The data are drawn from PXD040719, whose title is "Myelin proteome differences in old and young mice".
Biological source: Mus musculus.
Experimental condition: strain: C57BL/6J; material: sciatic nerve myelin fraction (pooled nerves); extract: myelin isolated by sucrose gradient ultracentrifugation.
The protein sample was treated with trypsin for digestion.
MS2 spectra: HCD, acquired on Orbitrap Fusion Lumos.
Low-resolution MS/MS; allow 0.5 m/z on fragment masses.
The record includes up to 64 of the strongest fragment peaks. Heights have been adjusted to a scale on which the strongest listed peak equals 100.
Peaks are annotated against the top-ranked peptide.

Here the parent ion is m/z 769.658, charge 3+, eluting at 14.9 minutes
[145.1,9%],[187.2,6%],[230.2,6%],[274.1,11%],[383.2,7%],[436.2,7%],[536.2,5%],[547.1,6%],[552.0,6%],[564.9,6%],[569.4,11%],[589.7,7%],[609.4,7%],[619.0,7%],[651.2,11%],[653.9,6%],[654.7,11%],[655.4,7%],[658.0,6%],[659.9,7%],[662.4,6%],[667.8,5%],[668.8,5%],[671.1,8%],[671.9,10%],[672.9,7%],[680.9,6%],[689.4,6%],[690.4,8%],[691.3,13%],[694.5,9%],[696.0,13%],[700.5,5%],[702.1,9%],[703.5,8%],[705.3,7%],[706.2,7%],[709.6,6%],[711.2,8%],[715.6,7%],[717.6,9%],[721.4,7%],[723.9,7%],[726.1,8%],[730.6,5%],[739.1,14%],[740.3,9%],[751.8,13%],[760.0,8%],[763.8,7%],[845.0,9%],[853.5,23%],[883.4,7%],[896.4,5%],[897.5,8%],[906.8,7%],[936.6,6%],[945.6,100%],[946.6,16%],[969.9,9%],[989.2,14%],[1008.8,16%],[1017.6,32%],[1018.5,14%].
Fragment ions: 853.5 [y16²⁺], 569.4 [y16³⁺], 1017.6 [y20²⁺], 145.1 [b2 +SG], 274.1 [b3 +E], 945.6 [y18²⁺ or b20²⁺], 989.2 [y19²⁺ or b21²⁺]
Sequences that fit: {"SGEGSPSPEEEEEGSGEGASSRR": "90%"}
Explained intensity: 30%; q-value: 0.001; From protein: Periaxin (Prx, O55103); Organism: Mus musculus; Order taken from the database: S1-G2, G4-S7, P8-R23